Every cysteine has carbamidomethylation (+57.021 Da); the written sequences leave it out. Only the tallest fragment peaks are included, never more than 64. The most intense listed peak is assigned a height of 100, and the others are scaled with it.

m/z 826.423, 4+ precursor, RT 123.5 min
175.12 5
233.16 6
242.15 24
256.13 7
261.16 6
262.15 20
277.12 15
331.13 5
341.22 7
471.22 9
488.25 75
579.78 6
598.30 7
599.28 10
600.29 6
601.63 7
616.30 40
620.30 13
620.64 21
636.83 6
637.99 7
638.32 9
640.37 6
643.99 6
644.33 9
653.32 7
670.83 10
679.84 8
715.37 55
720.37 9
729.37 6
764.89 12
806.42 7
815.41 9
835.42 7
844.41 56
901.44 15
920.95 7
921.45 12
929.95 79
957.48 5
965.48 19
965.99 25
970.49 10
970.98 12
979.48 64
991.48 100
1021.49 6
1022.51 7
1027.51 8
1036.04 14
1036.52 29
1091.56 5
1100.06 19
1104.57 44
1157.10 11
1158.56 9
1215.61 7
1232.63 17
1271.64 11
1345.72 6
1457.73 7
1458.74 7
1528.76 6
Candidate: PGTITAIHDDHISVATGDGVLQLFEVQPESR
Chance of being right: 70%
Not ruled out: PGTITAVHEDHISVATGDGVLQLFEVQPESR - 20%
The fragments do not clearly separate these candidates.
Fragment annotation (top candidate): 175.12 (y1), 233.16 (internal LF-CO), 242.15 (internal LQ), 256.13 (b3), 261.16 (internal LF), 262.15 (y2), 277.12 (internal FE), 331.13 (internal TGDG), 341.22 (internal VLQ), 471.22 (y4-NH3), 488.25 (y4), 579.78 (b11++), 598.30 (y5-H2O), 599.28 (y5-NH3), 616.30 (y5), 620.30 (b19+++), 620.64 (b19+++ iso1), 653.32 (b20+++), 670.83 (b13-H2O++), 679.84 (b13++), 715.37 (y6), 720.37 (b14-H2O++), 729.37 (b14++), 764.89 (b15++), 806.42 (b16-H2O++), 815.41 (b16++), 844.41 (y7), 901.44 (b18++), 920.95 (b19-H2O++), 921.45 (y25+++), 929.95 (b19++), 979.48 (b20++), 991.48 (y8), 1021.49 (b10), 1100.06 (b22++), 1104.57 (y9), 1158.56 (b11), 1215.61 (y10-NH3), 1232.63 (y10), 1271.64 (b12), 1345.72 (y11), 1457.73 (b14), 1458.74 (y27-H2O++), 1528.76 (b15)

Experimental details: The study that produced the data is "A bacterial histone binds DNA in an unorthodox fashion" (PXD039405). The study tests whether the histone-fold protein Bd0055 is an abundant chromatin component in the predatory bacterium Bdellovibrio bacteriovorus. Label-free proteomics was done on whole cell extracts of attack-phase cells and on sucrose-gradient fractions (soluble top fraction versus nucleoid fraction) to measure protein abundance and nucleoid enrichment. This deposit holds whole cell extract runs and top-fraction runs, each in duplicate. Protein digestion was performed with trypsin. Dissociation method: HCD.